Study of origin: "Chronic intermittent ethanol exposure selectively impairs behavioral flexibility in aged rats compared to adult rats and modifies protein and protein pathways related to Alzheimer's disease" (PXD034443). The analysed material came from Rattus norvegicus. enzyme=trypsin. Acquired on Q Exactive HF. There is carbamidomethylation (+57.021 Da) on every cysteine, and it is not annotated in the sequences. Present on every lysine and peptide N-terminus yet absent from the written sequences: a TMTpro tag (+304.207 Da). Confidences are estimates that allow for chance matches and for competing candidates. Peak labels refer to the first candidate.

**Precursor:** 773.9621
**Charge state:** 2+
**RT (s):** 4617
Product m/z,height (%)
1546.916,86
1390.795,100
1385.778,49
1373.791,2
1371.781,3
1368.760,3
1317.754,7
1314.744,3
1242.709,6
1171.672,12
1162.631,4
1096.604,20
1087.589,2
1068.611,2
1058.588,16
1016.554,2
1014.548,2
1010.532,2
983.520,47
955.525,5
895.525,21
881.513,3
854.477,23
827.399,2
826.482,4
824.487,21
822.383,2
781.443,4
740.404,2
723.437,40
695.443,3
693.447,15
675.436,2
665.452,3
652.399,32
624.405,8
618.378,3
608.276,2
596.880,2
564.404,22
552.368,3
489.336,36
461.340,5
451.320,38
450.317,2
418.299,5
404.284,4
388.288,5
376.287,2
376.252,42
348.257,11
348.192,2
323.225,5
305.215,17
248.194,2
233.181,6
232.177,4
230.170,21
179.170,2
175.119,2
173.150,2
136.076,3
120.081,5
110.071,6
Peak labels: [(136.08, "imm. Y"), (305.22, "cleaved tag"), (348.19, "int LYA"), (348.26, "a1"), (376.25, "b1"), (451.32, "y1"), (461.34, "a2"), (489.34, "b2"), (564.40, "y2"), (624.41, "a3"), (652.40, "b3"), (675.44, "y3-H2O"), (693.45, "y3"), (695.44, "a4"), (723.44, "b4"), (824.49, "y4"), (826.48, "a5"), (854.48, "b5"), (895.53, "y5"), (955.53, "a6"), (983.52, "b6"), (1058.59, "y6"), (1068.61, "a7"), (1096.60, "b7"), (1171.67, "y7"), (1546.92, "parent")]
What it could be:
  ALYAMEIK: firm, 99%
Modified residues: only the fixed ones; Elemental formula: C59[13C]14H121N11[15N]4O18S; Monoisotopic mass: 1545.9086 Da; Mass error: +0.7 ppm; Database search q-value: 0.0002; Measured neutral mass: 1545.910 Da; Residues the ladder does not order: none